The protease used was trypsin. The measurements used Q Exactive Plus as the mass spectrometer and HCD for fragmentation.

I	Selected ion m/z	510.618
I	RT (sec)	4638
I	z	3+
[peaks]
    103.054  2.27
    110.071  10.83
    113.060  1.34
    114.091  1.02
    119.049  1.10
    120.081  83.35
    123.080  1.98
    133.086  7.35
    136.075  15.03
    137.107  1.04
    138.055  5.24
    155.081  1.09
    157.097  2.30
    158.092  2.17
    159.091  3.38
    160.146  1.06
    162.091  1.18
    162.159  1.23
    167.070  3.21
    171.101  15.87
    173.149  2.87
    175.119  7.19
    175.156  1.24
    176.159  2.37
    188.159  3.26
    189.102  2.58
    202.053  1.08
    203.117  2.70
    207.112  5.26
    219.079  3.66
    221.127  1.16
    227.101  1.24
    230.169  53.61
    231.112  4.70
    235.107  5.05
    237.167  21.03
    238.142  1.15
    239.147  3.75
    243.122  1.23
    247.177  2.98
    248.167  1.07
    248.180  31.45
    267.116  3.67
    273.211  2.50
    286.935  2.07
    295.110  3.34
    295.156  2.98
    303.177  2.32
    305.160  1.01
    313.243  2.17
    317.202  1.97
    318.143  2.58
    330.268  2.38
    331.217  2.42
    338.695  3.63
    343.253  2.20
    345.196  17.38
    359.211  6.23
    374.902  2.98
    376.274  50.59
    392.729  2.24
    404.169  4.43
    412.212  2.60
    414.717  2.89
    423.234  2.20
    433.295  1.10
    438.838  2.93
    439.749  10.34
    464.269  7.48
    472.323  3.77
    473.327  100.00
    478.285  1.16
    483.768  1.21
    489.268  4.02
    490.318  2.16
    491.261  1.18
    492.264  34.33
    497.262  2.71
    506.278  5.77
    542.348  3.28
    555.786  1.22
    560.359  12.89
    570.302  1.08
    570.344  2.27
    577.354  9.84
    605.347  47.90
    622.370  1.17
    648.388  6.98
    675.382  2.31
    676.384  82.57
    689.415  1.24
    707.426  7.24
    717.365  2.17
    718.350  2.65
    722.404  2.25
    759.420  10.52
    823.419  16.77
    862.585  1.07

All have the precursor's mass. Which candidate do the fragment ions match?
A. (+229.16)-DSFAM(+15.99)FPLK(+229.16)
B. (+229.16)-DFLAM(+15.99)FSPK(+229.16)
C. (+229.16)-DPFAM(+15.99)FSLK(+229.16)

Result: B, (+229.16)-DFLAM(+15.99)FSPK(+229.16).

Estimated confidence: confident, 99%
Peaks accounted for: y1 at 376.27; y2 at 473.33; y2^2 at 237.17; y3 at 560.36; y4 at 707.43; b1 at 345.20; b2 at 492.26; b3 at 605.35; b4 at 676.38; b5 at 823.42; y3-H2O at 542.35; y4-H2O at 689.42; b5-CH4SO at 759.42; a1 at 317.20; a2 at 464.27; a3 at 577.35; a4 at 648.39; internal FS-CO at 207.11; internal AM(+15.99) at 219.08; internal FS at 235.11; internal M(+15.99)F-CO at 267.12; internal M(+15.99)F at 295.11; imm F at 120.08; whole tag at 230.17